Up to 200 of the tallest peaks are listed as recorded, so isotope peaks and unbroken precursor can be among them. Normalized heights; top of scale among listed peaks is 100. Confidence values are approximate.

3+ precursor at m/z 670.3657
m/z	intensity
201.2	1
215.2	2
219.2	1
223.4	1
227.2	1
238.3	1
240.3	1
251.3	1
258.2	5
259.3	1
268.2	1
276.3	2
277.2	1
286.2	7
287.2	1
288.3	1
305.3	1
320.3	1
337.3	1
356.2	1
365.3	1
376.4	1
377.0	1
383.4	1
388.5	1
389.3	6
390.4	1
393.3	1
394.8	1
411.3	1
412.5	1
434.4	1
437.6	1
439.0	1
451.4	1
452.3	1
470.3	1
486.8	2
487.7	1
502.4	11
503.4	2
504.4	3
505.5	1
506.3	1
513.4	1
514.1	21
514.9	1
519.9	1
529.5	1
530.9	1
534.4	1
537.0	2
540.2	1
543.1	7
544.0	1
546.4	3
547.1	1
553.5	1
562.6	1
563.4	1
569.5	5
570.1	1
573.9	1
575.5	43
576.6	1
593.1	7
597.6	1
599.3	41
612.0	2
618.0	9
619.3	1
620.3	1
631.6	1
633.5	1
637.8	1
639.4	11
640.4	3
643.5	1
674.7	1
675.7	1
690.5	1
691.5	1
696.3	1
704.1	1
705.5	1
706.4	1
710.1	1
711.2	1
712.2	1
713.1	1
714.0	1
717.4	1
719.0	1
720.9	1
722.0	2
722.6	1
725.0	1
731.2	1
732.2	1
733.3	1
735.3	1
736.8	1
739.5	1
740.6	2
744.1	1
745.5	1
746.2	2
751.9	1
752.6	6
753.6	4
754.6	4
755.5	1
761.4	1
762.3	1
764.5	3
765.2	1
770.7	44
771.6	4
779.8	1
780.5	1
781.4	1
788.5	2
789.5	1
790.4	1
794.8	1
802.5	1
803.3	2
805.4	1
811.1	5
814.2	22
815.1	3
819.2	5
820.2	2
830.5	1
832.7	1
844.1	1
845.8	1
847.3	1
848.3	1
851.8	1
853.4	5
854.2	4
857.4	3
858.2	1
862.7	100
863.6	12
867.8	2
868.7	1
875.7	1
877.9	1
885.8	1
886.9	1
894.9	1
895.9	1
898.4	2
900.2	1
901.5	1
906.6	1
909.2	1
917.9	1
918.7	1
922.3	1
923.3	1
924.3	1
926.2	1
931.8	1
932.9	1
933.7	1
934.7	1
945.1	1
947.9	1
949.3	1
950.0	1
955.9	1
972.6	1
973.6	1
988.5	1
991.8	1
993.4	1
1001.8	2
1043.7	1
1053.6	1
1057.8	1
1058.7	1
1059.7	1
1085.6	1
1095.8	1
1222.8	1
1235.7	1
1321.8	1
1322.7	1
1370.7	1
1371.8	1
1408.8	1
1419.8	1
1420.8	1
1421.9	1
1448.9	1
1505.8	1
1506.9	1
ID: (+42.01)-GDAPSPEEK(+304.21)LHLITR
Posterior probability: 99%
Modified residues: acetylation on the N-terminus and an iTRAQ 8-plex tag on K9
Monoisotopic mass: 2008.0896 Da
Precursor error: -7.1 ppm
Matched intensity: 63%
Bonds covered: 10 of 14
Source protein: Tyrosine--tRNA ligase, cytoplasmic (Yars1, Q4KM49)
Protein positions: 2-16
Observed mass: 2008.075 Da
Peak identities:
mz,ion
215.2,b2
276.3,y2
286.2,b3
389.3,y3
390.4,y3 isotope
502.4,y4
503.4,y4 isotope
514.1,y10^3
543.1,y11^3
575.5,y12^3
593.1,y7^2
599.3,y13^3
639.4,y5
640.4,y5 isotope
752.6,y6
754.6,b11^2
770.7,y10^2
811.1,b12^2
814.2,y11^2
862.7,y12^2
867.8,b13^2

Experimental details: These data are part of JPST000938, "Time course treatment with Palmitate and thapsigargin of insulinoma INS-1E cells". The origin of the sample is Rattus rattus. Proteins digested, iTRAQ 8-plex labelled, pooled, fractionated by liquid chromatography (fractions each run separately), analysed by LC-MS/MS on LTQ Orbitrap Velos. Conditions of this sample: material: INS-1E insulinoma cells; strain: INS-1E. The digestion used trypsin. Data were collected with CID fragmentation on LTQ Orbitrap Velos. Low-resolution MS/MS; allow 0.5 m/z on fragment masses.